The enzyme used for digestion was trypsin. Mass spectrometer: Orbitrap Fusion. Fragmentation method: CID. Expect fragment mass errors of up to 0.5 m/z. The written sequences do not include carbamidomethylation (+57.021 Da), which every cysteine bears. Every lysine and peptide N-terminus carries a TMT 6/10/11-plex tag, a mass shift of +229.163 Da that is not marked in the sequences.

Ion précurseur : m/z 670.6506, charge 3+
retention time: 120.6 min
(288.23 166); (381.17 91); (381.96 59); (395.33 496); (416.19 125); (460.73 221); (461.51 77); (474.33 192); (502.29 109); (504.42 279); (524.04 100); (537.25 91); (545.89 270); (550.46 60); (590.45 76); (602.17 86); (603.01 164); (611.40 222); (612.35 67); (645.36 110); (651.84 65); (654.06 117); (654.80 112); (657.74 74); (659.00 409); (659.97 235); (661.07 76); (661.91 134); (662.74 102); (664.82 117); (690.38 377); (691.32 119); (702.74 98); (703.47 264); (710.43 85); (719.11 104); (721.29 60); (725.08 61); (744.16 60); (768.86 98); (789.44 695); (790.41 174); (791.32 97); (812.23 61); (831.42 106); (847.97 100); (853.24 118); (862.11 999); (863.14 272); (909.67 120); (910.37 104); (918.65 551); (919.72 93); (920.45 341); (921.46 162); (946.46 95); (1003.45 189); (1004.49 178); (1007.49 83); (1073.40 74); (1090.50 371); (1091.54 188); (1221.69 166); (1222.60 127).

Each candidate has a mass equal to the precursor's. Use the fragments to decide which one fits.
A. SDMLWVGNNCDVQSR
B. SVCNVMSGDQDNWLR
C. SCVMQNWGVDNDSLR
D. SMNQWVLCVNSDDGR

B, that is, SVCNVMSGDQDNWLR. Matches among the b and y ions: 2 for A, 17 for B, 3 for C and 5 for D.

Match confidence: very high
Ion assignments: 862.11 is b13++ | 789.44 is b5 | 918.65 is b14++ | 395.33 is b5++ | 690.38 is b4 | 1090.50 is y9 | 920.45 is b6 | 504.42 is b7++ | 545.89 is y9++ | 703.47 is y5 | 611.40 is y10++ | 474.33 is y3 | 1003.45 is y8 | 1091.54 is y9 isotope | 790.41 is b5 isotope | 288.23 is y2 | 1221.69 is y10 | 921.46 is b6 isotope | 1222.60 is y10 isotope | 416.19 is y6++ or b2 | 909.67 is b14-H2O++ | 691.32 is b4 isotope | 664.82 is prec-H2O+++ | 654.80 is b10++ | 645.36 is b10-H2O++ | 502.29 is y8++ | 831.42 is y6 | 768.86 is b12++ | 946.46 is y7 | 1007.49 is b7 | 590.45 is b9++ | 1073.40 is y9-NH3 | 651.84 is y11-H2O++